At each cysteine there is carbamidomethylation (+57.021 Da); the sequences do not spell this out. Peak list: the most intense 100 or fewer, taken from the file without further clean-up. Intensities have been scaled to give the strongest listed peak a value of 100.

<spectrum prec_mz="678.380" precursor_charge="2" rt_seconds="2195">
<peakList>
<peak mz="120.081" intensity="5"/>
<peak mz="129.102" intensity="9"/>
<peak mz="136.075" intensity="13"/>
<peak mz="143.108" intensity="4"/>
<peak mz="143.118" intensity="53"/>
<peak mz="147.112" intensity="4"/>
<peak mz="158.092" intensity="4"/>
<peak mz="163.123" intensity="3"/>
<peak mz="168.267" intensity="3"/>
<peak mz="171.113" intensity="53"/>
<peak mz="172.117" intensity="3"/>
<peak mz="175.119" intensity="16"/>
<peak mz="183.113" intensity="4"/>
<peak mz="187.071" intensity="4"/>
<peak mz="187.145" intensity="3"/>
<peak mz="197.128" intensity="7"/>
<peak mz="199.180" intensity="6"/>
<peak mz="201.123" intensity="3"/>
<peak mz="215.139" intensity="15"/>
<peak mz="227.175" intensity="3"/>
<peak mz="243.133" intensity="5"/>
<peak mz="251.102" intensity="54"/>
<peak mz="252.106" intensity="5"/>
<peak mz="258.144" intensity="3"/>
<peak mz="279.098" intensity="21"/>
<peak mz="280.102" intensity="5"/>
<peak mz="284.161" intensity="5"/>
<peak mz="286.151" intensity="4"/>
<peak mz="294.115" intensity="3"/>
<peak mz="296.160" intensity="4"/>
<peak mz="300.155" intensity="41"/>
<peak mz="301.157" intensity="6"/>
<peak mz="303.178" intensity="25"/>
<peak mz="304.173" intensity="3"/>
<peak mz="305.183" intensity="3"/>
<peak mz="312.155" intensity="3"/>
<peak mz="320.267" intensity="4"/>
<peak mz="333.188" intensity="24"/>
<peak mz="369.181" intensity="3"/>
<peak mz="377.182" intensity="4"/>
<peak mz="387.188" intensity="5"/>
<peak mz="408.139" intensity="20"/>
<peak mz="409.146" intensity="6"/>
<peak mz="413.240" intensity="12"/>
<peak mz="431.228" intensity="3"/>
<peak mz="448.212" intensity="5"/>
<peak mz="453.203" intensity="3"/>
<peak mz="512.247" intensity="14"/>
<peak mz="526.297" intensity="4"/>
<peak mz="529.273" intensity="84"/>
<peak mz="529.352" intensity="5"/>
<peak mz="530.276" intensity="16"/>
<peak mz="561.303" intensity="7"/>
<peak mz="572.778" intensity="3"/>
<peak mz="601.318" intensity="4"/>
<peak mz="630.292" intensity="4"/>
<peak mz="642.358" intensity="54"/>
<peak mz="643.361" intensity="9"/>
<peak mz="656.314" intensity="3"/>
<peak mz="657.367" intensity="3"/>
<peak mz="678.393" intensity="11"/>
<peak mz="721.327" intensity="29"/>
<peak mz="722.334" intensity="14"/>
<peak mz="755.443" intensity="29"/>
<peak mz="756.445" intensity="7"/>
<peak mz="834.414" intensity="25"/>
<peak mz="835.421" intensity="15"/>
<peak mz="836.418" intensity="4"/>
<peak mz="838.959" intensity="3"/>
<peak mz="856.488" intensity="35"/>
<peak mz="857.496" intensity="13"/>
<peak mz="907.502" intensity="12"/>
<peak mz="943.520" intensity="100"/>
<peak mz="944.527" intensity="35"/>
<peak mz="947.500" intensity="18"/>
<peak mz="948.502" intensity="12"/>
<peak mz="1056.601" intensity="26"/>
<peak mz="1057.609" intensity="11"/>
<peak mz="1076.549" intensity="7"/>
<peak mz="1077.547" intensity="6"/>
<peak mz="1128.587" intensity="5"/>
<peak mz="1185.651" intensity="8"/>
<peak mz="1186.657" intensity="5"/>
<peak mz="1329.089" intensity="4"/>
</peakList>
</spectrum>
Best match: GIEISTLLPEQR
How sure: confident, 99%
Monoisotopic mass: 1354.7456 Da | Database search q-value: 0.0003 | Stretches of unproven order: G1-I2, P9-E10
Fragment ions: 943.520 = y8 | 529.273 = y4 | 642.358 = y5 | 171.113 = b2 | 143.118 = a2 | 300.155 = b3 | 944.527 = y8 isotope | 856.488 = y7 | 755.443 = y6 | 1056.601 = y9 | 303.178 = y2 | 175.119 = y1 | 530.276 = y4 isotope | 215.139 = int(TL) | 512.247 = y4-NH3 | 857.496 = y7 isotope | 413.240 = b4 | 1057.609 = y9 isotope | 643.361 = y5 isotope | 1185.651 = y10 | 197.128 = int(TL-H2O) | 756.445 = y6 isotope | 301.157 = b3 isotope | 199.180 = int(LL-CO) | 243.133 = int(IE) | 1186.657 = y10 isotope | 601.318 = b6 | 286.151 = y2-NH3 | 183.113 = int(IS-H2O) | 158.092 = y1-NH3 | 172.117 = b2 isotope | 201.123 = int(IS) | 227.175 = int(LL) | 187.145 = int(TL-CO)

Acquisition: Protein digestion was performed with trypsin. Fragmentation was carried out by HCD, with Q Exactive HF as the instrument.